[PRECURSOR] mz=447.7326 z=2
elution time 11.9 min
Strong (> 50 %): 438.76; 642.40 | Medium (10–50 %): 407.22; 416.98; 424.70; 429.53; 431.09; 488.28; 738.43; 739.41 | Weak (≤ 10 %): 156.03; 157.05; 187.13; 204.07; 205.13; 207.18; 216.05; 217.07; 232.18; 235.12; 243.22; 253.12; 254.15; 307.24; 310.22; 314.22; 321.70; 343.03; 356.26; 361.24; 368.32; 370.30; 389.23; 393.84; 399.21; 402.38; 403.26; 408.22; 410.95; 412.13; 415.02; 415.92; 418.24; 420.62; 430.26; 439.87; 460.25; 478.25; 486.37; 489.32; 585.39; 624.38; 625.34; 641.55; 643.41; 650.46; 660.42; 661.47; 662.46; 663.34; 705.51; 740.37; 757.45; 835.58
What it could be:
1. RPYAPGPH | 0.99
Formula: C41H59N13O10
Mass error: -0.2 ppm
Intensity explained: 67%
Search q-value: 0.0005
Protein match: Small ribosomal subunit protein uS4 (rpsD, P21466)
Position in protein: 29-36
Taxon: Bacillus subtilis
Neutral mass: 893.451 Da
Stretches of unproven order: none
Peak labels:
156.03 y1
253.12 y2
310.22 y3
407.22 y4
204.07 y4²⁺
478.25 y5
738.43 y7
254.15 b2
488.28 b4
585.39 b5
642.40 b6
739.41 b7
235.12 y2-H2O
399.21 b3-H2O
624.38 b6-H2O
438.76 parent-H2O²⁺
408.22 y4 M+1
489.32 b4 M+1
643.41 b6 M+1
740.37 b7 M+1

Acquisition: organism=Bacillus subtilis subsp. subtilis str. 168. Experimental condition: strain: 168 trp+; material: cells; extract: trypsin digest; method: LTQ Orbitrap Elite, CID. The sample was digested using trypsin. Fragmentation used: CID. Fragment masses are of low resolution, good to about 0.5 m/z.